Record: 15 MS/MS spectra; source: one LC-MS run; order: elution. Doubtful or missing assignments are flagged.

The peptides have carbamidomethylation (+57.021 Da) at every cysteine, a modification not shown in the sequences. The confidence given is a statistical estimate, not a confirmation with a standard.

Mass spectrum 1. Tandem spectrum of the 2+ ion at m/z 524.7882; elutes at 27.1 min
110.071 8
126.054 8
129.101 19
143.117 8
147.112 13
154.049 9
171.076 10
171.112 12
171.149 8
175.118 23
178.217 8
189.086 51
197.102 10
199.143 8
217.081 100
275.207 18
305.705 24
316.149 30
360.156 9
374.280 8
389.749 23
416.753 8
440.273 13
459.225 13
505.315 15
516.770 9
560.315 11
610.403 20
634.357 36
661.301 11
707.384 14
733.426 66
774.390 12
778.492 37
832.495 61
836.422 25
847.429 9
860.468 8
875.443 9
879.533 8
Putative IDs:
1. SEVVEMVKK [firm, 99%]
Mods: none
Bonds covered: 6 of 8
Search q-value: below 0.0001
Protein match: Phospholipid-transporting ATPase IA (ATP8A1, Q9Y2Q0)
Organism: Homo sapiens
Neutral mass: 1047.562 Da
Order taken from the database: S1-E2, M6-V7
Peak identities: y1-H2O at 129.101, y1 at 147.112, int(VV-CO) at 171.149, a2 at 189.086, int(VV) at 199.143, b2 at 217.081, y2 at 275.207, b3 at 316.149, int(VEM) at 360.156, y7^2+ at 416.753, int(VVEM) at 459.225, y4 at 505.315, y5 at 634.357, y6 at 733.426, y7 at 832.495
Further peaks fit a co-eluting peptide: GREFGNLTR/2 at m/z 525.28, with y1 at 175.118, y5 at 560.315, b6 at 661.301, y6 at 707.384, b7 at 774.390, y7 at 836.422

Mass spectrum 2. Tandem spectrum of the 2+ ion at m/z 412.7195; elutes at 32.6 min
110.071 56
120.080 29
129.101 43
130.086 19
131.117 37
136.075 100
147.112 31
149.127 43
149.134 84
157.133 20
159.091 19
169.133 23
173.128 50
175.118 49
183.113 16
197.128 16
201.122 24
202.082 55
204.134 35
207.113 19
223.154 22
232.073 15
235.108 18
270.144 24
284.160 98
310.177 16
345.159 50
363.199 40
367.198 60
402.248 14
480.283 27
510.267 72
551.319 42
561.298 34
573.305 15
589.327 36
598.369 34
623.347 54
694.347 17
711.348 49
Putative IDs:
1. LCALYGK [firm, 99%]
Mods: only the fixed ones
Bonds covered: 6 of 6
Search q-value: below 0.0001
Protein match: Oxysterol-binding protein-related protein 1 (OSBPL1A, Q9BXW6)
Organism: Homo sapiens
Neutral mass: 823.424 Da
Order taken from the database: none
Peak identities: y1-H2O at 129.101, y1-NH3 at 130.086, imm. Y at 136.075, y1 at 147.112, y2 at 204.134, b3 at 345.159, y3 at 367.198, y4 at 480.283, y5 at 551.319, y6 at 711.348

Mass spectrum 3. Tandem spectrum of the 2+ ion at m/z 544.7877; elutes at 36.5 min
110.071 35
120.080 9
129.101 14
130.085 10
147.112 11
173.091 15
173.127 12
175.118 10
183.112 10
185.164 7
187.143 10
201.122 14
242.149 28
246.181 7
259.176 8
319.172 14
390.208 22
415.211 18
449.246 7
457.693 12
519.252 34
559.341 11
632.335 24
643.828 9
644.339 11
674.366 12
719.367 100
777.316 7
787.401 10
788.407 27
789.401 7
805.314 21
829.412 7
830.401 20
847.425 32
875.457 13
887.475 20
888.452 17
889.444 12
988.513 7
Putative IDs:
1. AGLQSLEASGR [firm, 99%]
Mods: none
Bonds covered: 7 of 10
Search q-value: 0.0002
Protein match: Target of Myb1 membrane trafficking protein (TOM1, O60784)
Organism: Homo sapiens
Neutral mass: 1087.561 Da
Order taken from the database: A1-L3, S9-G10
Peak identities: int(SL-CO) at 173.127, y1 at 175.118, int(SL-H2O) at 183.112, int(SL) at 201.122, b3 at 242.149, y3 at 319.172, y4 at 390.208, y8-H2O^2+ at 415.211, y5 at 519.252, y6 at 632.335, y7 at 719.367, y8-H2O at 829.412, y8-NH3 at 830.401, y8 at 847.425

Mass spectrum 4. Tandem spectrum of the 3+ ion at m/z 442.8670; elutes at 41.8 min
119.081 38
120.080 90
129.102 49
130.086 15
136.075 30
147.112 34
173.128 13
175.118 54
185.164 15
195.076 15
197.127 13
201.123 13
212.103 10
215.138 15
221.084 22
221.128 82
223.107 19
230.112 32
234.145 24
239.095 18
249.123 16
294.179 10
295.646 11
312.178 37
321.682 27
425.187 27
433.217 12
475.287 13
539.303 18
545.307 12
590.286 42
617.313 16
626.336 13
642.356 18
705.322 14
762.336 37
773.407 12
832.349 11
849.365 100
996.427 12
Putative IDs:
1. TQTFSGDFMHR [firm, 99%]
Mods: none
Bonds covered: 8 of 10
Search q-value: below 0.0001
Protein match: Transmembrane protein 87A (TMEM87A, Q8NBN3)
Organism: Homo sapiens
Neutral mass: 1325.579 Da
Order taken from the database: T1-Q2, F8-M9
Peak identities: imm. F at 120.080, y1 at 175.118, b2-H2O at 212.103, int(TF-CO) at 221.128, b2 at 230.112, int(TF) at 249.123, y4^2+ at 295.646, y2 at 312.178, y7^2+ at 425.187, y4 at 590.286, y5 at 705.322, y6 at 762.336, y7-NH3 at 832.349, y7 at 849.365, y8 at 996.427

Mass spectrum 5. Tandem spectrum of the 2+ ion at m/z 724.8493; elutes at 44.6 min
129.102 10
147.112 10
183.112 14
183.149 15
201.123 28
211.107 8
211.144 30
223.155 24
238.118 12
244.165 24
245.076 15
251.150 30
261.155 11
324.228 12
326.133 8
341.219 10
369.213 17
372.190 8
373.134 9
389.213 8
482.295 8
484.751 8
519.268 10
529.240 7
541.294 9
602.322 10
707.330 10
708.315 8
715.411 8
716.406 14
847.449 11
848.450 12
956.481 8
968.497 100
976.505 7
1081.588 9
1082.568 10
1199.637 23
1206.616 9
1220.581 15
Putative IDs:
1. DLDELM[Oxidation]EAVLER [good, 90%]
Mods: oxidation on M6
Bonds covered: 3 of 11
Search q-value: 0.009
Protein match: Epithelial sodium channel subunit beta (SCNN1B, P51168)
Organism: Homo sapiens
Neutral mass: 1447.684 Da
Order taken from the database: D1-L2, D3-E4, L5-M6, E7-R12
Peak identities: a2 at 201.123, b2-H2O at 211.107, b3-H2O at 326.133, y6 at 716.406, y8 at 976.505, y10 at 1220.581

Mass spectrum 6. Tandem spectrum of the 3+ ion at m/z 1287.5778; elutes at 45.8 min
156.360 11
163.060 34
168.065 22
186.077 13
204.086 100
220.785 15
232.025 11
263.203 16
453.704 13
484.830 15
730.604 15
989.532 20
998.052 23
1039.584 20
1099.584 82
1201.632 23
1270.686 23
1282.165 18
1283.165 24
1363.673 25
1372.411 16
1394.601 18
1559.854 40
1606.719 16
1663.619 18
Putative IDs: unidentified
Neutral mass: 3859.712 Da

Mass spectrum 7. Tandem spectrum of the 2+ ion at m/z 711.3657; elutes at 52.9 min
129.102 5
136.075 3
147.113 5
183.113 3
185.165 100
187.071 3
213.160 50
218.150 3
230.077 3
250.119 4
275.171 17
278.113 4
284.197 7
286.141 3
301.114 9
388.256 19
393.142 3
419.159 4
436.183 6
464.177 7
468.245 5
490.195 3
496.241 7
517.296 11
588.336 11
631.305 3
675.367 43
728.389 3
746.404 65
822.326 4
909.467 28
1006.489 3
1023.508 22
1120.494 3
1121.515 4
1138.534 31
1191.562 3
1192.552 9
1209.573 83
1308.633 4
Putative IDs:
1. LVADNYASAELGAK [firm, 99%]
Mods: none
Bonds covered: 13 of 13
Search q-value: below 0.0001
Protein match: Retinol-binding protein 3 (RBP3, P10745)
Organism: Homo sapiens
Neutral mass: 1420.717 Da
Order taken from the database: none
Peak identities: y1-H2O at 129.102, imm. Y at 136.075, y1 at 147.113, a2 at 185.165, int(AD) at 187.071, b2 at 213.160, y2 at 218.150, int(DN) at 230.077, int(NY-CO) at 250.119, y3 at 275.171, int(NY) at 278.113, b3 at 284.197, int(VAD) at 286.141, int(ADN) at 301.114, y4 at 388.256, int(DNY) at 393.142, int(NYAS) at 436.183, int(ADNY) at 464.177, b5-NH3 at 496.241, y5 at 517.296, y6 at 588.336, y7 at 675.367, y8-H2O at 728.389, y8 at 746.404, y9 at 909.467, y10-NH3 at 1006.489, y10 at 1023.508, y11-NH3 at 1121.515, y11 at 1138.534, y12-H2O at 1191.562, y12-NH3 at 1192.552, y12 at 1209.573, y13 at 1308.633

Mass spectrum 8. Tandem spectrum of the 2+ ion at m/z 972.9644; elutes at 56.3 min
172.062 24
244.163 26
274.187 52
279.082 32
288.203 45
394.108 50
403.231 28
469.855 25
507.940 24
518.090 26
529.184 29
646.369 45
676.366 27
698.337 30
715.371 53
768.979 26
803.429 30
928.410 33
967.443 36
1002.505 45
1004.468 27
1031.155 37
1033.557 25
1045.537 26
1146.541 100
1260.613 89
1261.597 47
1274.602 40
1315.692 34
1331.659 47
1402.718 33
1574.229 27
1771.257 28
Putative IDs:
1. EQLDQAGSANQALSEDIR [good, 90%]
Mods: none
Bonds covered: 6 of 17
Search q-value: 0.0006
Protein match: Rootletin (CROCC, Q5TZA2)
Organism: Homo sapiens
Neutral mass: 1943.914 Da
Order taken from the database: E1-Q5, G7-A9, N10-Q11, A12-E15, I17-R18
Peak identities: y2 at 288.203, y3 at 403.231, y6-NH3 at 715.371, y7 at 803.429, y9 at 1045.537, y12 at 1260.613, y13 at 1331.659

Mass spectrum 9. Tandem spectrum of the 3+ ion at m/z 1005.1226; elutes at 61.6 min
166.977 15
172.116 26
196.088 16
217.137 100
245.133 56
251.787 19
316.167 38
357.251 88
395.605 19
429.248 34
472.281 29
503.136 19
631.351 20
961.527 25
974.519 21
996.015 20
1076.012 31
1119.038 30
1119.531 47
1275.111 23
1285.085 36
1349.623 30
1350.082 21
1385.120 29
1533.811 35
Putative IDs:
1. IMAELQAFQKCSFM[Oxidation]DVNSNSHAEPSR [tentative, 60%]
2. MLAESDESGDEESVSQTDKTELQNTLR picked at isotope +1 [speculative, 10%]
3. anything else [speculative, 30%]
More than one sequence is compatible with the scan.
Neutral mass: 3012.346 Da
Peak identities under the best match: a2 at 217.137, b2 at 245.133, b3 at 316.167, y22^2+ at 1285.085, y23^2+ at 1349.623, y24^2+ at 1385.120

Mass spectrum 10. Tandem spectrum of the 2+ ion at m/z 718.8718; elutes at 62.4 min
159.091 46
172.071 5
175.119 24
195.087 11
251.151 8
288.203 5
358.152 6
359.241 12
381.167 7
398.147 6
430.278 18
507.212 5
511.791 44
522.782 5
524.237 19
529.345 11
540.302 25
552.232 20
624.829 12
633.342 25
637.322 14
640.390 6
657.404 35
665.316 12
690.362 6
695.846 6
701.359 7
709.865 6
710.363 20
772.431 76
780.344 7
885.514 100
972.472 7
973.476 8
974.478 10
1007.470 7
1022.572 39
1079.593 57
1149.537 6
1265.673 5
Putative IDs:
1. GNWGHLDQVAALR [firm, 99%]
Mods: none
Bonds covered: 12 of 12
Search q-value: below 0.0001
Protein match: Liver carboxylesterase 1 (CES1, P23141)
Organism: Homo sapiens
Neutral mass: 1435.729 Da
Order taken from the database: none
Peak identities: imm. W at 159.091, b2 at 172.071, y1 at 175.119, int(GH) at 195.087, int(HL) at 251.151, y2 at 288.203, b3 at 358.152, y3 at 359.241, int(WGH) at 381.167, b4-NH3 at 398.147, y4 at 430.278, y9^2+ at 511.791, a5 at 524.237, y5 at 529.345, y10^2+ at 540.302, b5 at 552.232, y11-NH3^2+ at 624.829, y11^2+ at 633.342, a6 at 637.322, y6 at 657.404, b6 at 665.316, y12^2+ at 690.362, precursor-H2O^2+ at 709.865, precursor-NH3^2+ at 710.363, y7 at 772.431, b7 at 780.344, y8 at 885.514, b9 at 1007.470, y9 at 1022.572, y10 at 1079.593, b11 at 1149.537, y11 at 1265.673

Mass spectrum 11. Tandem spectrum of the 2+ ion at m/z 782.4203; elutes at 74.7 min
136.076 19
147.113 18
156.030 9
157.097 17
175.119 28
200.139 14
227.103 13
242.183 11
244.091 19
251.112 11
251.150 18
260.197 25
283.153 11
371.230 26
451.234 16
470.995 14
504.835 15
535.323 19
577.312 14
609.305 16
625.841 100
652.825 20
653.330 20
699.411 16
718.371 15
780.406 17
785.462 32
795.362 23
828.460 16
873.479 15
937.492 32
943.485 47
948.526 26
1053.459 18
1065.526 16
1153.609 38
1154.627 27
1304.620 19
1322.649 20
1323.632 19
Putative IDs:
1. KLENMYHLFQLK [firm, 99%]
Mods: none
Bonds covered: 8 of 11
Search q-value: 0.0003
Protein match: Spectrin beta chain, erythrocytic (SPTB, P11277)
Organism: Homo sapiens
Neutral mass: 1562.826 Da
Order taken from the database: N4-M5, H7-L8, F9-Q10
Peak identities: imm. Y at 136.076, y1 at 147.113, b2 at 242.183, y2 at 260.197, b3 at 371.230, y4 at 535.323, b10^2+ at 652.825, b10^2+ 13C at 653.330, y11^2+ at 718.371, y6 at 785.462, y7 at 948.526, y10 at 1322.649

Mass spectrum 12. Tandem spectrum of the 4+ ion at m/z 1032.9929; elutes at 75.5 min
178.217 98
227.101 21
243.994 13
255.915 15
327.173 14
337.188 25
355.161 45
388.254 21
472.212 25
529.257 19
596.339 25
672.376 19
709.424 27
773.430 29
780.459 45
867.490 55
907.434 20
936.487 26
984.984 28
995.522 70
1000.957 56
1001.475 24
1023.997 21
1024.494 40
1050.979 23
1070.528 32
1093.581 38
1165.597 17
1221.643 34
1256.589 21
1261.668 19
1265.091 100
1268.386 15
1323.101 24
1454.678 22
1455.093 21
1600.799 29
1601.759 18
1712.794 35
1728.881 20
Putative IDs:
1. KAAPEVLASPEQYTDPSSSAVSTTGSGDTEQTYTFHGALK [good, 90%]
Mods: none
Bonds covered: 13 of 39
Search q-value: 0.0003
Protein match: Transmembrane protein 72 (TMEM72, A0PK05)
Organism: Homo sapiens
Neutral mass: 4127.942 Da
Order taken from the database: K1-V6, P10-E11, Y13-D15, P16-V21, S22-E30, Q31-T32, F35-H36, G37-K40
Peak identities: int(PE) at 227.101, int(PEQ) at 355.161, y4 at 388.254, int(PSSSAV) at 529.257, b6 at 596.339, y6 at 672.376, b7 at 709.424, y7 at 773.430, b8 at 780.459, b9 at 867.490, y8 at 936.487, y19^2+ at 1000.957, b11 at 1093.581, y10 at 1165.597, b12 at 1221.643, y25-NH3^2+ at 1256.589, y25^2+ at 1265.091, y28^2+ at 1454.678, b15 at 1600.799

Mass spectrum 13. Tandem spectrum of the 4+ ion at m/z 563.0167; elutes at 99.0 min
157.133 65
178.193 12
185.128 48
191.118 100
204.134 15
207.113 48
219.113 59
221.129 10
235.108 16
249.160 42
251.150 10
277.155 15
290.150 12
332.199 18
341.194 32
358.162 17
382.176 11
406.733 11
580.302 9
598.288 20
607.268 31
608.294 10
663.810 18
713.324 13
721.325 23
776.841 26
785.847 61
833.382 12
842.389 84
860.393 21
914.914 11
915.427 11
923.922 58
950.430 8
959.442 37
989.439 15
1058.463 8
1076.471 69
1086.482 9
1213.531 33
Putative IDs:
1. LAFAYLEDLHSEFDEQHGK [firm, 99%]
Mods: none
Bonds covered: 14 of 18
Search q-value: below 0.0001
Protein match: Vesicle-trafficking protein SEC22b (SEC22B, O75396)
Organism: Homo sapiens
Neutral mass: 2248.038 Da
Order taken from the database: L1-A2, D14-Q16, G18-K19
Peak identities: a2 at 157.133, b2 at 185.128, int(AF-CO) at 191.118, y2 at 204.134, int(AY-CO) at 207.113, int(AF) at 219.113, int(AY) at 235.108, int(YL-CO) at 249.160, int(LH) at 251.150, int(YL) at 277.155, int(AFA) at 290.150, b3 at 332.199, y3 at 341.194, int(LED) at 358.162, int(FAY) at 382.176, y10^2+ at 607.268, y11^2+ at 663.810, y6 at 713.324, y12^2+ at 721.325, y13-H2O^2+ at 776.841, y13^2+ at 785.847, y14-H2O^2+ at 833.382, y14^2+ at 842.389, y7 at 860.393, y15-H2O^2+ at 914.914, y15^2+ at 923.922, y16-H2O^2+ at 950.430, y16^2+ at 959.442, y8 at 989.439, y9-H2O at 1058.463, y9 at 1076.471, y10 at 1213.531

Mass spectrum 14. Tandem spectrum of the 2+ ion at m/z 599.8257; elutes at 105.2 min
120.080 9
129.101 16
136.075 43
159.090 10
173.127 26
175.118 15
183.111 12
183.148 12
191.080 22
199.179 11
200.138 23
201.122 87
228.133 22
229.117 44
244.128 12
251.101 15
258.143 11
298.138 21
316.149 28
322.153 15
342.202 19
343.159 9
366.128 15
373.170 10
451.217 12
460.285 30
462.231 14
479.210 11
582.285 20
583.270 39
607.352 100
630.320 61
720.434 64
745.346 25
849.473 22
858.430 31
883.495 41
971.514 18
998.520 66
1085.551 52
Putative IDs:
1. LSDYLFTLAR [firm, 99%]
Mods: none
Bonds covered: 7 of 9
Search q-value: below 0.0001
Protein match: Corrinoid adenosyltransferase MMAB (MMAB, Q96EY8)
Organism: Homo sapiens
Neutral mass: 1197.637 Da
Order taken from the database: T7-A9
Peak identities: imm. F at 120.080, imm. Y at 136.075, a2 at 173.127, y1 at 175.118, b2-H2O at 183.111, b2 at 201.122, b3-H2O at 298.138, b3 at 316.149, int(SDY) at 366.128, a4 at 451.217, y4 at 460.285, b4 at 479.210, y5 at 607.352, y6 at 720.434, y7 at 883.495, y8 at 998.520, y9 at 1085.551

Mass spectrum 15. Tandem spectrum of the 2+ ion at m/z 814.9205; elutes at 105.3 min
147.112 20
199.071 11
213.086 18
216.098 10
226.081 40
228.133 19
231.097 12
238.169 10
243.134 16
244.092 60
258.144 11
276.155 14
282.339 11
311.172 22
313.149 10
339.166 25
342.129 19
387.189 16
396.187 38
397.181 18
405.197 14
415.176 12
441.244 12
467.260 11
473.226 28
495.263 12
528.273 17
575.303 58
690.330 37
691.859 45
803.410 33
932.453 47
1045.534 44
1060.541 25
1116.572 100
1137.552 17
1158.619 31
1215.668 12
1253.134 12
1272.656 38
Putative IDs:
1. ENLGVALEIDGLEEK [firm, 99%]
Mods: none
Bonds covered: 11 of 14
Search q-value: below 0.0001
Protein match: Coiled-coil domain-containing protein 167 (CCDC167, Q9P0B6)
Organism: Homo sapiens
Neutral mass: 1627.826 Da
Order taken from the database: E1-N2, G4-V5, G11-L12
Peak identities: y1 at 147.112, a2 at 216.098, b2-H2O at 226.081, int(NL) at 228.133, int(LE) at 243.134, b2 at 244.092, y2-H2O at 258.144, y2 at 276.155, b3-H2O at 339.166, y3-H2O at 387.189, b4-H2O at 396.187, y3 at 405.197, y5 at 575.303, y6 at 690.330, y7 at 803.410, y8 at 932.453, y9 at 1045.534, y10 at 1116.572, y12 at 1272.656

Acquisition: This sample is of Homo sapiens origin. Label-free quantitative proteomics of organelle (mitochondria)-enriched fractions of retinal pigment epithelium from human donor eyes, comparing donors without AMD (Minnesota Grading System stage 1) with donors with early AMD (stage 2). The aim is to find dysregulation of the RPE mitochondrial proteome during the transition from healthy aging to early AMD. Experimental condition: material: retinal pigment epithelium, organelle-enriched fraction; clinical group: early AMD (Minnesota Grading System stage 2). Proteolysis was carried out with trypsin. The mass spectrometer was Orbitrap Fusion Lumos.